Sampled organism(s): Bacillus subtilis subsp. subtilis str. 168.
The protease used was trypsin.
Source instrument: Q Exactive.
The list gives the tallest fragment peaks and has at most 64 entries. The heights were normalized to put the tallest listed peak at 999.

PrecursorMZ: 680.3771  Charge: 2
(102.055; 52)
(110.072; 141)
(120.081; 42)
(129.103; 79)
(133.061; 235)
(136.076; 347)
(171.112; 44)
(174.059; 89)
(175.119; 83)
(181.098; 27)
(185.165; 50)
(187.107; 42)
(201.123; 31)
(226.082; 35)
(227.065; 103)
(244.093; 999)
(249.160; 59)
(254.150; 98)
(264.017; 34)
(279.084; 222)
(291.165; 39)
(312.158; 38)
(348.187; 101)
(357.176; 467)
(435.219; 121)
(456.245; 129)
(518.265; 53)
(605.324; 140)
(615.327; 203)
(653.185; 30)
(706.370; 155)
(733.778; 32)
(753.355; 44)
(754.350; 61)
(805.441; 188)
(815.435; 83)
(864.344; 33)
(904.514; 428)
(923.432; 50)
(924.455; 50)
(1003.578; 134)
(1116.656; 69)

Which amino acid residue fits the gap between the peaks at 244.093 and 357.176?
Taking the difference yields 113.083, in agreement with leucine or isoleucine (L/I), residue mass 113.084.

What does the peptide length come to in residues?
Peptide length = 14 residues.

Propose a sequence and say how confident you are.
DQLVVVTGLSGSGK (0.99)

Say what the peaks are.
b2 244.093; b3 357.176; y10 904.514; y9 805.441; y8 706.370; y7 605.324; y11 1003.578; b4 456.245; y5 435.219; b2-NH3 227.065; y4 348.187; y1-H2O 129.103; y12 1116.656; internal-GL 171.112; y2-NH3 187.107; y3 291.165; b2-H2O 226.082; internal-VT 201.123

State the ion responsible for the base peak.
m/z 244.093 is due to b2, that is, the first 2 residues (DQ), charge 1+.

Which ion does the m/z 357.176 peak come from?
At m/z 357.176: b3, corresponding to the first 3 residues (DQL), charge 1+.

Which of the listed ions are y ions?
y3, y4, y5, y7, y8, y9, y10, y11 and y12.

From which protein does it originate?
UvrABC system protein A (uvrA, O34863), residues 26 to 39.